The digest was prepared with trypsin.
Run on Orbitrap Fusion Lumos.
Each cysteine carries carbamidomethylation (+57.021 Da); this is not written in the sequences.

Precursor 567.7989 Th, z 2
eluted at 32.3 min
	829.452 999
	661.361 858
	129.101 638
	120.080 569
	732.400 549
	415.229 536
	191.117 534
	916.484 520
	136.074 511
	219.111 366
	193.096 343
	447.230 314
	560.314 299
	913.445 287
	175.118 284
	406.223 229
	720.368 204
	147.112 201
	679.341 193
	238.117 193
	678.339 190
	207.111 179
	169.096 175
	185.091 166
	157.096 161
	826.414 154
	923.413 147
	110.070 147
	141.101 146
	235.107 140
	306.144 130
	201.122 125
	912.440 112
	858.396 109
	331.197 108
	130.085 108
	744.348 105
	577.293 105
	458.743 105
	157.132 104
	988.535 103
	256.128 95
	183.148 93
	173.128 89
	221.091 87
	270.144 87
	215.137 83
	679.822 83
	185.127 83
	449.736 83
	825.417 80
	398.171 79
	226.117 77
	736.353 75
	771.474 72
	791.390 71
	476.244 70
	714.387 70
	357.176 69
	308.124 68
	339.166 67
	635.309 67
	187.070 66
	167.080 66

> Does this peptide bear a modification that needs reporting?
No reportable modification.

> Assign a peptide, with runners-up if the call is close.
AFSPATINTGR (prob. 99%)

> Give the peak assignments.
imm. F = 120.080 | int(PA-28) = 141.101 | int(SP-28) = 157.096 | int(SP-18) = 167.080 | int(PA) = 169.096 | y1 = 175.118 | int(SP) = 185.091 | a2 = 191.117 | int(FS-28) = 207.111 | int(TI) = 215.137 | b2 = 219.111 | int(FS) = 235.107 | int(SPA-18) = 238.117 | int(SPA) = 256.128 | int(PAT) = 270.144 | b3 = 306.144 | int(SPAT) = 357.176 | y8-18^2 = 406.223 | y8^2 = 415.229 | y4 = 447.230 | y9-18^2 = 449.736 | y9^2 = 458.743 | y5 = 560.314 | y6 = 661.361 | y7-18 = 714.387 | y7 = 732.400 | y8 = 829.452 | y9 = 916.484